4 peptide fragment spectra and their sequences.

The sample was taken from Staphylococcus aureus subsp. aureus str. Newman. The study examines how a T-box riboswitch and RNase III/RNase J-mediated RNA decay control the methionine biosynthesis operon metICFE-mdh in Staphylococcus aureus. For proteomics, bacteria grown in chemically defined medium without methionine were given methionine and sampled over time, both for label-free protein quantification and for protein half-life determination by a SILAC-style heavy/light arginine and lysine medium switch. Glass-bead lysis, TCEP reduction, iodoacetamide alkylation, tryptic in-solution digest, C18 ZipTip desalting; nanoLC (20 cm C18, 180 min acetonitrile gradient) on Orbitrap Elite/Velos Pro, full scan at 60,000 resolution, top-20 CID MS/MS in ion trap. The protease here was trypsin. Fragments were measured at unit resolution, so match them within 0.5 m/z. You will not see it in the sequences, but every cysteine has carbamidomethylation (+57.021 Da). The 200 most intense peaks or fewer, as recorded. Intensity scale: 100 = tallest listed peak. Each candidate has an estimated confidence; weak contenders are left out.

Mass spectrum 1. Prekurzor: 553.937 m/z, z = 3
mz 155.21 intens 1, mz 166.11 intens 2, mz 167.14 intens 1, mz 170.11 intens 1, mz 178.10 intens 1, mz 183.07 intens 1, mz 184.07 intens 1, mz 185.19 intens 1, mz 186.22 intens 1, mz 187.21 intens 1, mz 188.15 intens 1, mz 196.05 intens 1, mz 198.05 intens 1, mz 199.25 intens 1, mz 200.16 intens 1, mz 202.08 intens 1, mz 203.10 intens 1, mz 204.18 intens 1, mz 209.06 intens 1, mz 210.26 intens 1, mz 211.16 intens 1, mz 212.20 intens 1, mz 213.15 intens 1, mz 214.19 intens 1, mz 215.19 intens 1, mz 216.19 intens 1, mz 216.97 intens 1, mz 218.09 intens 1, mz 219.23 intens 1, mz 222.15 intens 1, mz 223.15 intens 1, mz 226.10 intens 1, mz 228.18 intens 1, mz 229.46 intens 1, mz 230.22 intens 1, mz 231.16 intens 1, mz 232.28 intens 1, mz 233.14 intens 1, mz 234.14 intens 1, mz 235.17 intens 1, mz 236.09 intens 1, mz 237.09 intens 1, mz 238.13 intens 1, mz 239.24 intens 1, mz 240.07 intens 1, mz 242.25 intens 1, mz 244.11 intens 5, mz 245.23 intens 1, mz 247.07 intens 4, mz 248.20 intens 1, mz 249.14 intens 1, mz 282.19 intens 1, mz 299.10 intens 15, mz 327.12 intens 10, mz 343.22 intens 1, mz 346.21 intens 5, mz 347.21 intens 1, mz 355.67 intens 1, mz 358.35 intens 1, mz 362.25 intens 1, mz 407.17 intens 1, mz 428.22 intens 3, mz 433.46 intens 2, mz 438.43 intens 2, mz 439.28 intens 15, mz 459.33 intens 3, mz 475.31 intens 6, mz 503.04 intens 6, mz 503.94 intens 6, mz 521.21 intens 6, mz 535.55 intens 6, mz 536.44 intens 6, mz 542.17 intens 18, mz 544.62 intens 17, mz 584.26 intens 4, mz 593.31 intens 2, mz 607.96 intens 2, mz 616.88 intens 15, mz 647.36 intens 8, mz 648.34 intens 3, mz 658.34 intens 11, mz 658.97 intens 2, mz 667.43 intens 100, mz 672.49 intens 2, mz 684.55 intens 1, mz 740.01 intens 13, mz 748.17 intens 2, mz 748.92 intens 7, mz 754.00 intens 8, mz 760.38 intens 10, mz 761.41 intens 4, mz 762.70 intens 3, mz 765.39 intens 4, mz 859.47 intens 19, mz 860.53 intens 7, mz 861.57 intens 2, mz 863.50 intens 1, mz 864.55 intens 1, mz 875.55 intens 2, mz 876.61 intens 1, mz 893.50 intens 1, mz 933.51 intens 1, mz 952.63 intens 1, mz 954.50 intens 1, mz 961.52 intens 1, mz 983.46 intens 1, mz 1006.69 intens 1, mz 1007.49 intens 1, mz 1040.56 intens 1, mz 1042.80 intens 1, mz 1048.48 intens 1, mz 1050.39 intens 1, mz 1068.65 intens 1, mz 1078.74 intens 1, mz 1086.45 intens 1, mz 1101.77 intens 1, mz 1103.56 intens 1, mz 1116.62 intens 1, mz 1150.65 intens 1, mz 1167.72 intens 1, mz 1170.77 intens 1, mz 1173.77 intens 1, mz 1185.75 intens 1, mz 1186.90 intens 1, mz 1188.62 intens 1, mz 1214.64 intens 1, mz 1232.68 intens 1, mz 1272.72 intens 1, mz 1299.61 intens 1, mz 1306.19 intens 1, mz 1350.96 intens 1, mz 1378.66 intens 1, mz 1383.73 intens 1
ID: YYTGSRDENVLSQK, fairly confident
Peak labels:
a_2	299.10
b_2	327.12
b_3	428.22
y_12-H2O^3+	439.28
y_4	475.31
y_9^2+	544.62
b_10-H2O^2+	584.26
b_10^2+	593.31
y_11^2+	616.88
y_12-H2O^2+	658.34
y_12^2+	667.43
y_13-H2O^2+	740.01

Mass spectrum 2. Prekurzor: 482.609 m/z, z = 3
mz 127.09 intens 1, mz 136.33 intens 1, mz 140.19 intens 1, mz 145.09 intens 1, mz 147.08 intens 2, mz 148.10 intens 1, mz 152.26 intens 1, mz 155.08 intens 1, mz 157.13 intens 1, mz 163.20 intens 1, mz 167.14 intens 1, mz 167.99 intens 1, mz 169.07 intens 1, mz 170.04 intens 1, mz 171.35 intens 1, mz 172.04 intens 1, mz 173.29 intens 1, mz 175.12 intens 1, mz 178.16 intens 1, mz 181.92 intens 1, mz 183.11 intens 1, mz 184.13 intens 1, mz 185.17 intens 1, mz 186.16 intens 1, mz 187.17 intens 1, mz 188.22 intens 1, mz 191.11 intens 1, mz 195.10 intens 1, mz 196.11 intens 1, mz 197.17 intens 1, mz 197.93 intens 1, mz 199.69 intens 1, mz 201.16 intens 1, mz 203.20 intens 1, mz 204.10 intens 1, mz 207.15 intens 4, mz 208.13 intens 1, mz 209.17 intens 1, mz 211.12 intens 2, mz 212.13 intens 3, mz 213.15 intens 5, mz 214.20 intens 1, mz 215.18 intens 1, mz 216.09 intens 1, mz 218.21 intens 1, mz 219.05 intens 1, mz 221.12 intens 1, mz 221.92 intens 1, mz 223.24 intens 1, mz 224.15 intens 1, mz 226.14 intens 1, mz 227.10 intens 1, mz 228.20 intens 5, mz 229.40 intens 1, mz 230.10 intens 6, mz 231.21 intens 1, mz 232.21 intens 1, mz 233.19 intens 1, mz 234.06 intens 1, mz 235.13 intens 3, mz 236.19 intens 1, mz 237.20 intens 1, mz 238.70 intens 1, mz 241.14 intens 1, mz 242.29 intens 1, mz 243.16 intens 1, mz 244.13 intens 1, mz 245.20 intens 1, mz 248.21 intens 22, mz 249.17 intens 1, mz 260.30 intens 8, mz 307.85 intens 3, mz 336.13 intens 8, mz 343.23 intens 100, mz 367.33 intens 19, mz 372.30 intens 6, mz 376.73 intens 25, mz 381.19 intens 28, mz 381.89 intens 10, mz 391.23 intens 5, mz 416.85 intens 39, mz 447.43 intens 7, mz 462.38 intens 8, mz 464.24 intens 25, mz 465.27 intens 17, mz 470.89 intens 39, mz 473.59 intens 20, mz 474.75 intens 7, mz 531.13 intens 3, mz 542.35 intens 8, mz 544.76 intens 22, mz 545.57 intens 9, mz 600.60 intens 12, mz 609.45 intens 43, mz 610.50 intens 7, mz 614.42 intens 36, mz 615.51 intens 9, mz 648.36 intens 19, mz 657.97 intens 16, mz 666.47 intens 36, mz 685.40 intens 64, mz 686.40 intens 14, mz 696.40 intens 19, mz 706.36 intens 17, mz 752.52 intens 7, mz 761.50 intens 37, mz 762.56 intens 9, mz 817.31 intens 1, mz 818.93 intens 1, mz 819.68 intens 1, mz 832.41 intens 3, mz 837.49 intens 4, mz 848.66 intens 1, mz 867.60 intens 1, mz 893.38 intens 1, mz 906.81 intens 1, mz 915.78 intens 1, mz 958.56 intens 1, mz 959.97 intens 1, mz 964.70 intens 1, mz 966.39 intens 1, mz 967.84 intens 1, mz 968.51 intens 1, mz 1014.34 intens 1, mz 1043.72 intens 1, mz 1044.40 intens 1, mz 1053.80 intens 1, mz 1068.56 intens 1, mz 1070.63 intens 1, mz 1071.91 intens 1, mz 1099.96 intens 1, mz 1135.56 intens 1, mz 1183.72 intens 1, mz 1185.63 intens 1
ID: SKTAIIFPGQGAQK, fairly confident
Peak labels:
y_1	147.08
b_6^2+	307.85
y_7^2+	343.23
b_7-H2O^2+	372.30
b_7^2+	381.19
y_8^2+	416.85
y_9^2+	473.59
y_5	531.13
b_6	614.42
b_6 isotope	615.51
y_7	685.40
y_7 isotope	686.40
b_7	761.50
b_7 isotope	762.56
y_8	832.41

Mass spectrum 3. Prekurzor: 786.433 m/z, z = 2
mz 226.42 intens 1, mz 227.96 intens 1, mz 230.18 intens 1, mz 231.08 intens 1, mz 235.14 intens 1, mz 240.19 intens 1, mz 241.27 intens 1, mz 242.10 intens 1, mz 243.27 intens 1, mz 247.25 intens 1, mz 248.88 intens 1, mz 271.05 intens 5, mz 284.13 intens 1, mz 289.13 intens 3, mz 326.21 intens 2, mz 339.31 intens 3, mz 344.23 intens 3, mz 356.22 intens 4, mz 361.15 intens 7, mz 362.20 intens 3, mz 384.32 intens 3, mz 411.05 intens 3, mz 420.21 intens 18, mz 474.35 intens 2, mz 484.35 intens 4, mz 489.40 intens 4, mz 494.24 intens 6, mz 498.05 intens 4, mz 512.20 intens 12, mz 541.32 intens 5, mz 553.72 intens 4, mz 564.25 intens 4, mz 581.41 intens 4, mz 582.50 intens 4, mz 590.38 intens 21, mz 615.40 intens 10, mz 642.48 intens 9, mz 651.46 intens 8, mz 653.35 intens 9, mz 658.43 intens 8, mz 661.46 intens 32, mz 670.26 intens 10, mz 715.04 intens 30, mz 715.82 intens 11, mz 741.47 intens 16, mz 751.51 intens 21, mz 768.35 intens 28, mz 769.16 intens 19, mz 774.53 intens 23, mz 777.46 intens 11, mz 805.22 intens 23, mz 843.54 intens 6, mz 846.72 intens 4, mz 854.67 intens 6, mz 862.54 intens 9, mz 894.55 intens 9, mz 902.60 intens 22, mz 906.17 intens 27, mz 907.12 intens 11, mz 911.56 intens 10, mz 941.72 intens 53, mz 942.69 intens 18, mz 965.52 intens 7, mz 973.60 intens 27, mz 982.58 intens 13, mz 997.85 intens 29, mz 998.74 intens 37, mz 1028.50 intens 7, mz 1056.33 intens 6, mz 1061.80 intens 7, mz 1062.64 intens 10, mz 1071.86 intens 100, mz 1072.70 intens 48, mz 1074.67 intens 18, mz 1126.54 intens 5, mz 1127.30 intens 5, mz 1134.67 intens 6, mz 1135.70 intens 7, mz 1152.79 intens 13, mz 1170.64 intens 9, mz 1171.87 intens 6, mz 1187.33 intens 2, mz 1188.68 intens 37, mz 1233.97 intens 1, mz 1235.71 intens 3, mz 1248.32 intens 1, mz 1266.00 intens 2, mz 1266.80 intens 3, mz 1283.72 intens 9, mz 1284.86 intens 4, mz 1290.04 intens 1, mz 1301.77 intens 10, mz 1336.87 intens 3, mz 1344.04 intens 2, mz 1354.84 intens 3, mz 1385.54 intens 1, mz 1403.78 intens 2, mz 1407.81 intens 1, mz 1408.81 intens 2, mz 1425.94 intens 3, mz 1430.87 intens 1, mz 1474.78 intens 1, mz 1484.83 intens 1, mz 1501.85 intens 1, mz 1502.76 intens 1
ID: GNVLNTAQIAGIMAAK, confident
Peak labels:
b_3	271.05
y_3	289.13
a_4	356.22
b_4	384.32
y_4	420.21
b_6-H2O	581.41
y_6	590.38
a_7 or y_13-H2O^2+	642.48
y_13^2+	651.46
b_7-NH3	653.35
y_7	661.46
b_7	670.26
y_8	774.53
parent-H2O^2+	777.46
b_9-NH3	894.55
y_9	902.60
b_9	911.56
b_10-NH3	965.52
y_10	973.60
b_10	982.58
y_11	1074.67
b_12-H2O	1134.67
b_12-NH3	1135.70
b_12	1152.79
y_12-H2O	1170.64
y_12	1188.68
b_13-NH3	1266.80
b_13	1283.72
b_13 isotope	1284.86
y_13	1301.77
b_14-H2O	1336.87
b_14	1354.84
b_15-H2O	1407.81
b_15	1425.94

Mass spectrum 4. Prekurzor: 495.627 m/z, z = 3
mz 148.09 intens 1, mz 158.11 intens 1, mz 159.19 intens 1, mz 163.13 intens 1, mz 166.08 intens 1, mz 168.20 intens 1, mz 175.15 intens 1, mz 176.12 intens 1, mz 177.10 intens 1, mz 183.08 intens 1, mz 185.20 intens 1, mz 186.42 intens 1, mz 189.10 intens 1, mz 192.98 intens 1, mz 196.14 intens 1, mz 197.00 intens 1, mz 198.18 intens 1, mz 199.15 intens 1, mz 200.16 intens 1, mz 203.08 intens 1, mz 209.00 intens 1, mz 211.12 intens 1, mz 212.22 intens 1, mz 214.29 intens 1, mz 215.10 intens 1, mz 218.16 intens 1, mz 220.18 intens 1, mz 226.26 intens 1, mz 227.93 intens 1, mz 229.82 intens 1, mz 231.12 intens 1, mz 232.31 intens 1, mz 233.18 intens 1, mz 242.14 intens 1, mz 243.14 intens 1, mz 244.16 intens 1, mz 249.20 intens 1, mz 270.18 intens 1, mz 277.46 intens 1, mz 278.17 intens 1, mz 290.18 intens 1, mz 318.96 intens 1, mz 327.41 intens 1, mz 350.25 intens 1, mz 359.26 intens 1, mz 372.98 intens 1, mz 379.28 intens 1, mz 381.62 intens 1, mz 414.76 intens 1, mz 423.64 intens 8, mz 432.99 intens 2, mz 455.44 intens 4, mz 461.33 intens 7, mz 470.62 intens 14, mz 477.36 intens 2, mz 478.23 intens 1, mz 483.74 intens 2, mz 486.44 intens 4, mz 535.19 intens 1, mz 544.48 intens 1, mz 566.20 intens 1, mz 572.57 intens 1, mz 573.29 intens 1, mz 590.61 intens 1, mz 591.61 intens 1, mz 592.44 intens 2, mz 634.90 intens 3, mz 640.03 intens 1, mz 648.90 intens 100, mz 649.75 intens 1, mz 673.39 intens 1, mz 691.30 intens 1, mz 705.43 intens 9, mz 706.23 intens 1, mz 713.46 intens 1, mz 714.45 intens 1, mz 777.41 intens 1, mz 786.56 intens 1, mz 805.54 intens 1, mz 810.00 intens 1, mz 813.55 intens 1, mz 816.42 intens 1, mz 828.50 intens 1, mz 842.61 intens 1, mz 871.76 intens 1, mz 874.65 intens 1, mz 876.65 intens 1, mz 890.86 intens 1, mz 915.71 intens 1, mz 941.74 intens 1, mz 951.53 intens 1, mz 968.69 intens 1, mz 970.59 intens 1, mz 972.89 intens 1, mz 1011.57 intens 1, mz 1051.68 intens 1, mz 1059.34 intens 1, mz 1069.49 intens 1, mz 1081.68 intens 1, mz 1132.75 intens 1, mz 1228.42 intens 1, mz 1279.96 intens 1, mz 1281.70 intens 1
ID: VKTQIEELKNILG, fairly confident
Peak labels:
b_11^3+	432.99
b_12^3+	470.62
b_10^2+	592.44
b_11^2+	648.90
b_12^2+	705.43